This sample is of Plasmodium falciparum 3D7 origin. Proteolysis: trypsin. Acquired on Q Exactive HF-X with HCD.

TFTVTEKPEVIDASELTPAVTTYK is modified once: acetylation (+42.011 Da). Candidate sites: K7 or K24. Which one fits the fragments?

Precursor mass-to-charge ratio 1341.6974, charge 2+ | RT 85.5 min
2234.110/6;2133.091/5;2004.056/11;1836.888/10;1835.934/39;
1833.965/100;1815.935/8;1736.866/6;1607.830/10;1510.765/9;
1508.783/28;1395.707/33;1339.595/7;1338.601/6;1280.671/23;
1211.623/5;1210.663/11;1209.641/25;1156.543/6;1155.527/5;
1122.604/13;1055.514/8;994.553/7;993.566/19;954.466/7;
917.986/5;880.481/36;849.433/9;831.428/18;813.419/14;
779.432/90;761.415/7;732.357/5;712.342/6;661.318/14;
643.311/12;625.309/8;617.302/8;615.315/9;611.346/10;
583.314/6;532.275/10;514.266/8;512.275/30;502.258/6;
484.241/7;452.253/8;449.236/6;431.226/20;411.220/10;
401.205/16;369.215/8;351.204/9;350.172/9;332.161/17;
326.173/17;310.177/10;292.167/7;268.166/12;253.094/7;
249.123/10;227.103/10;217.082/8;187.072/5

The site is K7, that is, TFTVTEK(+42.01)PEVIDASELTPAVTTYK. Placement on K7 fits y7+ at 779.432, y8+ at 880.481 and y17+ at 1833.965; placement on K24 does not.

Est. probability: 0.90
Assignments: 187.072 (internal DA); 217.082 (internal SE); 227.103 (internal PE); 249.123 (b2+); 268.166 (internal K(+42.01)P); 292.167 (y2-H2O+); 310.177 (y2+); 326.173 (internal PEV); 332.161 (b3-H2O+); 350.172 (b3+); 369.215 (internal TPAV); 401.205 (internal TEK(+42.01)); 411.220 (y3+); 431.226 (b4-H2O+); 449.236 (b4+); 512.275 (y4+); 532.275 (b5-H2O+); 611.346 (y5+); 661.318 (b6-H2O+); 761.415 (y7-H2O+); 779.432 (y7+); 831.428 (b7-H2O+); 849.433 (b7+); 880.481 (y8+); 993.566 (y9+); 1122.604 (y10+); 1209.641 (y11+); 1280.671 (y12+); 1395.707 (y13+); 1508.783 (y14+); 1607.830 (y15+); 1736.866 (y16+); 1815.935 (y17-H2O+); 1833.965 (y17+); 2004.056 (y18+); 2133.091 (y19+); 2234.110 (y20+)